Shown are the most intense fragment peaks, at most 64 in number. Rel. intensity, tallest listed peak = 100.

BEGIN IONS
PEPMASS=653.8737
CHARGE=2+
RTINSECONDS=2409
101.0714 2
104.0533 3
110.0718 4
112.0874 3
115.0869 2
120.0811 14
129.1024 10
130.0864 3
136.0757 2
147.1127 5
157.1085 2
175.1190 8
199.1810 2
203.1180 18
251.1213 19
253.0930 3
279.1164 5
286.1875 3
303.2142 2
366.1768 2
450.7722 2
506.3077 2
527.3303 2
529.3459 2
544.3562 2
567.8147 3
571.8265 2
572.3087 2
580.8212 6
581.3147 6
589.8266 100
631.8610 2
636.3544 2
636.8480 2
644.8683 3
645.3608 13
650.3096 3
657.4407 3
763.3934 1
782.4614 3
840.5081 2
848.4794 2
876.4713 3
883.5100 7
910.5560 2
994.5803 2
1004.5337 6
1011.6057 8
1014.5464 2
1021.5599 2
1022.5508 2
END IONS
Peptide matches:
1. FMTNRLLQRK	99%
Monoisotopic mass: 1305.7340 Da; Precursor error: -0.9 ppm; Cleavages seen: 6 of 9; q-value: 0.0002; Observed mass: 1305.733 Da
Ion assignments:
  251.1213 a2+
  120.0811 Imm-F
  645.3608 parent-NH3++
  129.1024 y1-H2O+
  1011.6057 y8-NH3+
  1004.5337 b8+
  580.8212 b9++
  279.1164 b2+
  147.1127 y1+
  650.3096 b5+
  657.4407 y5+
  130.0864 y1-NH3+
  112.0874 Imm-R-NH3
  876.4713 b7+
  104.0533 Imm-M
  644.8683 parent-H2O++
  286.1875 y2-NH3+
  848.4794 a7+
  910.5560 y7-NH3+
  544.3562 y4+
  506.3077 y8-NH3++
  101.0714 Imm-Q
  572.3087 b9-NH3++
  303.2142 y2+
  527.3303 y4-NH3+
  763.3934 b6+

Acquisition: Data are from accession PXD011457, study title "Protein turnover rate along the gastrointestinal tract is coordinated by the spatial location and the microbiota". Species of origin: Mus musculus. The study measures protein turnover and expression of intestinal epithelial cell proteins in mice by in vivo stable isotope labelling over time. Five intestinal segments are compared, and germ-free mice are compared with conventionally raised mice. Recorded for this sample: fraction: SAX fraction pH 11. The protease here was trypsin. The technique used to fragment the peptides was HCD.